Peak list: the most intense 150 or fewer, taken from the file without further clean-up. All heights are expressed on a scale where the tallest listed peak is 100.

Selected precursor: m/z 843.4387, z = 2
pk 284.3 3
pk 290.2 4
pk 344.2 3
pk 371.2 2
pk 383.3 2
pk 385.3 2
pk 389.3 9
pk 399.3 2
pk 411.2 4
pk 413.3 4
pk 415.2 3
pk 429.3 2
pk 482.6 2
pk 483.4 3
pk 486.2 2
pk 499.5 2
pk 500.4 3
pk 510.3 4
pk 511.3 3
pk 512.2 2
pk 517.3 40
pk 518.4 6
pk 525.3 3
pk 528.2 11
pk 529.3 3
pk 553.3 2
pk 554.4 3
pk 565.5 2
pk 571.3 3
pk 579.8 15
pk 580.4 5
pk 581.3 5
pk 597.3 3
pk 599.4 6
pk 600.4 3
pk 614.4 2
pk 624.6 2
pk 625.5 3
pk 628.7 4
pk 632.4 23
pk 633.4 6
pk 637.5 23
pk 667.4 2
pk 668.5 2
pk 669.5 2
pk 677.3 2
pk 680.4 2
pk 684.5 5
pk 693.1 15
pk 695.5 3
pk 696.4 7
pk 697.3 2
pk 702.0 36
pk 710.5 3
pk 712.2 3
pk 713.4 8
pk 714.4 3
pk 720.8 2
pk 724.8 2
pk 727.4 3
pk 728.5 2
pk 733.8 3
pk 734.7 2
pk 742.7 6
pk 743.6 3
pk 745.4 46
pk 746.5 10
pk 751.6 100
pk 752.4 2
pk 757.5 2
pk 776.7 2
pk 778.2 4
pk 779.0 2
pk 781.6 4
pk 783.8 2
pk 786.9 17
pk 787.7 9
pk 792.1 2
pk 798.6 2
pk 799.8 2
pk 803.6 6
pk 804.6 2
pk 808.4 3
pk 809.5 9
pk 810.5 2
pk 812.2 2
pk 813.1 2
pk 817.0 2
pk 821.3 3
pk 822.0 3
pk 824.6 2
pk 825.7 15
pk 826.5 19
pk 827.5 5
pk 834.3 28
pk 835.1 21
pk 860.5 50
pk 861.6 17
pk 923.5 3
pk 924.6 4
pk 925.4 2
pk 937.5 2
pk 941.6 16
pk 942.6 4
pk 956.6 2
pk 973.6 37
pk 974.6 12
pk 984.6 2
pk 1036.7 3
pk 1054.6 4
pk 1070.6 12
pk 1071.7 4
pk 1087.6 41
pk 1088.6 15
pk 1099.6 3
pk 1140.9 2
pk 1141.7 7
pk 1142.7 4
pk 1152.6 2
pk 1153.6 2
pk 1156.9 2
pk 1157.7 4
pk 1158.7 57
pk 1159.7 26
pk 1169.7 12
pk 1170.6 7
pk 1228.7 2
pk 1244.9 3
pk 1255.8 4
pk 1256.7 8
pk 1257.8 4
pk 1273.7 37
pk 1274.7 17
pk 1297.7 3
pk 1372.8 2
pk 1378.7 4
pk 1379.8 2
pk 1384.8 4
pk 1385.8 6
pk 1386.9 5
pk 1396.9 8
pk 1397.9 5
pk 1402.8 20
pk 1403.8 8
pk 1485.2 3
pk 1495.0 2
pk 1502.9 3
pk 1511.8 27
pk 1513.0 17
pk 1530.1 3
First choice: LAVEDANLDLDKVDR
ID confidence: 0.99
Calculated mass: 1684.8632 Da | Precursor error: -0.2 ppm | Intensity explained: 78% | Cleavages seen: 14 of 14 | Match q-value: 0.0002 | Source protein: 3-oxoacyl-[acyl-carrier-protein] synthase 2 (fabF, Q18B43)
Labelled peaks: 290.2 y2 | 389.3 y3 | 517.3 y4 | 632.4 y5 | 745.4 y6 | 860.5 y7 | 973.6 y8 | 1087.6 y9 | 1158.7 y10 | 579.8 y10 2+ | 1273.7 y11 | 637.5 y11 2+ | 1402.8 y12 | 702.0 y12 2+ | 751.6 y13 2+ | 786.9 y14 2+ | 284.3 b3 | 413.3 b4 | 528.2 b5 | 599.4 b6 | 713.4 b7 | 826.5 b8 | 941.6 b9 | 1054.6 b10 | 1169.7 b11 | 1297.7 b12 | 1396.9 b13 | 1511.8 b14 | 614.4 y5-H2O | 1070.6 y9-NH3 | 1255.8 y11-H2O | 1256.7 y11-NH3 | 693.1 y12-H2O 2+ | 510.3 b5-H2O | 695.5 b7-H2O | 696.4 b7-NH3 | 808.4 b8-H2O | 809.5 b8-NH3 | 923.5 b9-H2O | 924.6 b9-NH3 | 1152.6 b11-NH3 | 1378.7 b13-H2O | 834.3 precursor-H2O 2+ | 518.4 y4 iso1 | 529.3 b5 iso1 | 633.4 y5 iso1 | 697.3 b7-NH3 iso1 | 714.4 b7 iso1 | 746.5 y6 iso1 | 810.5 b8-NH3 iso1 | 827.5 b8 iso1 | 861.6 y7 iso1 | 925.4 b9-NH3 iso1 | 942.6 b9 iso1 | 974.6 y8 iso1 | 1071.7 y9-NH3 iso1 | 1088.6 y9 iso1 | 1153.6 b11-NH3 iso1 | 1159.7 y10 iso1 | 1170.6 b11 iso1 | 1257.8 y11-NH3 iso1 | 1274.7 y11 iso1 | 1397.9 b13 iso1 | 1403.8 y12 iso1 | 1513.0 b14 iso1

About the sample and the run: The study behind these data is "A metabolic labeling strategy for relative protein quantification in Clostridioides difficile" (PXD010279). This sample is of Clostridioides difficile 630 origin. Proteolysis was carried out with trypsin. The instrument in this experiment was LTQ Orbitrap Velos; ions were fragmented by CID. MS2 resolution: low (0.5 m/z tolerance).